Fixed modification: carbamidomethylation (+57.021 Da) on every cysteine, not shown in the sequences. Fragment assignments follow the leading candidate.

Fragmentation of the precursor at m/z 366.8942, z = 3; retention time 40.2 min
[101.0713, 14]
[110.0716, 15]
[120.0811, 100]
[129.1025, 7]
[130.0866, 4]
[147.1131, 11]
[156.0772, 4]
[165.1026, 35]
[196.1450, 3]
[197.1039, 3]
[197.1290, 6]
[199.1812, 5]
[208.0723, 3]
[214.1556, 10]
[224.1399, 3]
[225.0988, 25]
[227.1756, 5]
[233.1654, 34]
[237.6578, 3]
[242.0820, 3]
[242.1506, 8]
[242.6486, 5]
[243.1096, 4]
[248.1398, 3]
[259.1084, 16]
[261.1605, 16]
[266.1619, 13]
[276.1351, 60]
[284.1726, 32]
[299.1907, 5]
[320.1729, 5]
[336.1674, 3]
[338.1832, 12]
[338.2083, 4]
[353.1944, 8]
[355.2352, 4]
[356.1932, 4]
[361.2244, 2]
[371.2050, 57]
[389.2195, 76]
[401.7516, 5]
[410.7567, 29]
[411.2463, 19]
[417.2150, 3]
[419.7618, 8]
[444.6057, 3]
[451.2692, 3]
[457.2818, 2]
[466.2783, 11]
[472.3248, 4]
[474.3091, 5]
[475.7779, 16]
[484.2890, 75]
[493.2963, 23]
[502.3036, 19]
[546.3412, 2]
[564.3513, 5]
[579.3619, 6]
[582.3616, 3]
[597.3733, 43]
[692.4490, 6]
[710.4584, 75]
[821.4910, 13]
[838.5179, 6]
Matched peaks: y1 +K (147.1131) | y2 +H (284.1726) | y3 +S (371.2050) | y4 +L (484.2890) | y4²⁺ (242.6486) | y5 +L (597.3733) | y5²⁺ (299.1907) | y6 +L (710.4584) | y7 +Q (838.5179) | y7²⁺ (419.7618) | y8²⁺ +F (493.2963) | b2 +IF (261.1605) | b3 +Q (389.2195) | b4 +L (502.3036) | y1-H2O (129.1025) | y1-NH3 (130.0866) | y2-H2O (266.1619) | y3-H2O (353.1944) | y4-H2O (466.2783) | y5-H2O (579.3619) | y6-H2O (692.4490) | y7-NH3 (821.4910) | y7-H2O²⁺ (410.7567) | y7-NH3²⁺ (411.2463) | a2 (233.1654) | a4 (474.3091) | int SH-CO (197.1039) | int LL-CO (199.1812) | int QL-CO (214.1556) | int SH (225.0988) | int LL (227.1756) | int QL (242.1506) | int FQ-CO (248.1398) | int FQ (276.1351) | int LSH-H2O (320.1729) | int LSH (338.1832) | int QLL (355.2352) | int LLSH (451.2692) | Q immonium (101.0713) | H immonium (110.0716) | F immonium (120.0811)
Best match: IFQLLLSHK [0.99]
Mods: none | Calculated mass: 1097.6597 Da | Cleavages seen: 8 of 8 | From protein: Retinal-specific phospholipid-transporting ATPase ABCA4 (ABCA4, P78363) | Protein positions: 2218-2226 | Taxon: Homo sapiens | Observed mass: 1097.661 Da | Stretches of unproven order: none

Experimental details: Organism(s): Homo sapiens. The sample: clinical group: histologically normal; time: adult; material: retina; extract: SDS-PAGE gel protein fractionation; method: gel fractionation, LTQ Orbitrap Velos; fraction: 01. Protease: trypsin. Precursor fragmentation: HCD.